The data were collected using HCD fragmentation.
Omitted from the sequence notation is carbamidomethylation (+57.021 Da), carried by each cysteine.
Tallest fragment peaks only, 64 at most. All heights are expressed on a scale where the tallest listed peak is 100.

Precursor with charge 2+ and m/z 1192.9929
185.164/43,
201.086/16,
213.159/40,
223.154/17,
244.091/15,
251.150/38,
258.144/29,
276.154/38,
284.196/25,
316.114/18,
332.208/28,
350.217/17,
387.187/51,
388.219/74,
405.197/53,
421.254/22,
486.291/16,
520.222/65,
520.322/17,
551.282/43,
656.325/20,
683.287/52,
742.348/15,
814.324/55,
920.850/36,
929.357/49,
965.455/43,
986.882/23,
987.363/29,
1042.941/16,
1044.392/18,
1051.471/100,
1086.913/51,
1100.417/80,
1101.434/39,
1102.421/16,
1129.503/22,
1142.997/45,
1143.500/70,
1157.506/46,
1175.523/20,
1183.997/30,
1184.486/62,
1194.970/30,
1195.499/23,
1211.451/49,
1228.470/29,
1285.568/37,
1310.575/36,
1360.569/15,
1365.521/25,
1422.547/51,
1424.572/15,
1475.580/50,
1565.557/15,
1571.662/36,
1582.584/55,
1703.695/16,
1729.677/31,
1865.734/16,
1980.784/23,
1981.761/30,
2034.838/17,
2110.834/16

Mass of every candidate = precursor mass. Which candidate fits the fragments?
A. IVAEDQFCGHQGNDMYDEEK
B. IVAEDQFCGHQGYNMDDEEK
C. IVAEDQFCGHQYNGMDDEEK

The peptide is IVAEDQFCGHQGNDMYDEEK (A).

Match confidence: confident
Identified fragments:
m/z 185.16: a2+
m/z 201.09: internal AE
m/z 213.16: b2+
m/z 244.09: internal DQ
m/z 258.14: y2-H2O+
m/z 276.15: y2+
m/z 284.20: b3+
m/z 316.11: internal AED
m/z 387.19: y3-H2O+
m/z 405.20: y3+
m/z 520.22: y4+
m/z 656.33: b6+
m/z 683.29: y5+
m/z 814.32: y6+
m/z 920.85: y15-NH3++
m/z 929.36: y7+
m/z 986.88: y16++
m/z 1086.91: y18++
m/z 1100.42: y9+
m/z 1129.50: a10+
m/z 1157.51: b10+
m/z 1184.00: parent-H2O++
m/z 1184.49: parent-NH3++
m/z 1211.45: y10-NH3+
m/z 1228.47: y10+
m/z 1285.57: b11+
m/z 1365.52: y11+
m/z 1422.55: y12+
m/z 1565.56: y13-NH3+
m/z 1571.66: b14+
m/z 1582.58: y13+
m/z 1729.68: y14+
m/z 1865.73: b16+
m/z 1980.78: b17+